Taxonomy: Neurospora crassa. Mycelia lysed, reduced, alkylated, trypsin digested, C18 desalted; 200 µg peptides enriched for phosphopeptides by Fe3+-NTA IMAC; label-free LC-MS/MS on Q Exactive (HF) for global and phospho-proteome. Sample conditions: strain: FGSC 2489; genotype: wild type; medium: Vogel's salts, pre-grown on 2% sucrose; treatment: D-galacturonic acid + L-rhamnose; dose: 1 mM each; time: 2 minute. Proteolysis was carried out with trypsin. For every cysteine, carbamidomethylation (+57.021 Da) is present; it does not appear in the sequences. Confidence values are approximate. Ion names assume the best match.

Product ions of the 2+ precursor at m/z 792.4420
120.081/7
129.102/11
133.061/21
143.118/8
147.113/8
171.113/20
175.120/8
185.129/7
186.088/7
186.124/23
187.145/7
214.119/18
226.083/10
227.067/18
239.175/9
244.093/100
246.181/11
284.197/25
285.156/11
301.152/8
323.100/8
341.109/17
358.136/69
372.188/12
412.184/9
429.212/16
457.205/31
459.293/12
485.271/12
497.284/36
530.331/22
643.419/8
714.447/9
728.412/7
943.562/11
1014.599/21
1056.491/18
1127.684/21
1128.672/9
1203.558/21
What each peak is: 147.113 (y1), 246.181 (y2), 459.293 (y4), 530.331 (y5), 643.419 (y6), 714.447 (y7), 943.562 (y9), 1014.599 (y10), 1127.684 (y11), 244.093 (b2), 358.136 (b3), 457.205 (b4), 129.102 (y1-H2O), 226.083 (b2-H2O), 227.067 (b2-NH3), 341.109 (b3-NH3), 429.212 (a4), 185.129 (int(IA)), 186.088 (int(AN)), 186.124 (int(NV-CO)), 214.119 (int(NV)), 284.197 (int(VIA)), 285.156 (int(ANV)), 301.152 (int(ATQ)), 372.188 (int(ATQA))
Call: DQNVIATQAIANVVK (very high)
Elemental formula: C68H118N20O23
Calculated monoisotopic mass: 1582.8679 Da
Error: +1.0 ppm
Share of listed intensity explained: 72%
Cleavages seen: 11 of 14
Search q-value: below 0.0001
Organism: Neurospora crassa
Order not shown by the fragments: D1-Q2, T7-Q8, N12-V13